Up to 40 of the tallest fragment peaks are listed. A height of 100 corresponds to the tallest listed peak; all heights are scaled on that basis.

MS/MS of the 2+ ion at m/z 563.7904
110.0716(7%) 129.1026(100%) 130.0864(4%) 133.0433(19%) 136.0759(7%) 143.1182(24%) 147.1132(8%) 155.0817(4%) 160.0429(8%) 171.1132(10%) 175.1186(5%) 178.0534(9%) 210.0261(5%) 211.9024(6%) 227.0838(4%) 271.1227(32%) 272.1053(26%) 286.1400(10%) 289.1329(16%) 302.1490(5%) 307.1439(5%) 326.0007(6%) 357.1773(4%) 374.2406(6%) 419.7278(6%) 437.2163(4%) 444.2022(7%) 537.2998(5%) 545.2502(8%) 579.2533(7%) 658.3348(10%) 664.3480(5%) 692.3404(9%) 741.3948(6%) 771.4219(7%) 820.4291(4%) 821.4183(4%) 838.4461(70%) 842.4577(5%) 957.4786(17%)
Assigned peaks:
147.1132 y(1) +K
374.2406 y(3) +NL
537.2998 y(4) +Y
741.3948 y(6) +GF
838.4461 y(7) +P
419.7278 y(7) 2+
289.1329 b(2) +C(+57.02)K
129.1026 y(1)-H2O
130.0864 y(1)-NH3
821.4183 y(7)-NH3
271.1227 b(2)-H2O
272.1053 b(2)-NH3
133.0433 a(1)
155.0817 internal PG
302.1490 internal PGF
579.2533 internal PGFYN
692.3404 internal PGFYNL
136.0759 immonium Y
Putative IDs:
- C(+57.02)KPGFYNLK	99%
Chemical formula: C52H79N13O13S | Calculated monoisotopic mass: 1125.5641 Da | Precursor error: +1.9 ppm | Cleavages seen: 5 of 8 | From protein: Laminin subunit alpha-1 (LAMA1, P25391) | Location: 485-493 | Protein's organism: Homo sapiens | Measured neutral mass: 1125.566 Da | Order not fixed by the main ion series: C1-K2, G4-F5, N7-L8

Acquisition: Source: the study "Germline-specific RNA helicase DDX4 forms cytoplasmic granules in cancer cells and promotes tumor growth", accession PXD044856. The sample derives from Homo sapiens. Proteins were proteolysed with trypsin. The mass spectrometer used was LTQ Orbitrap Elite, with HCD as the fragmentation method.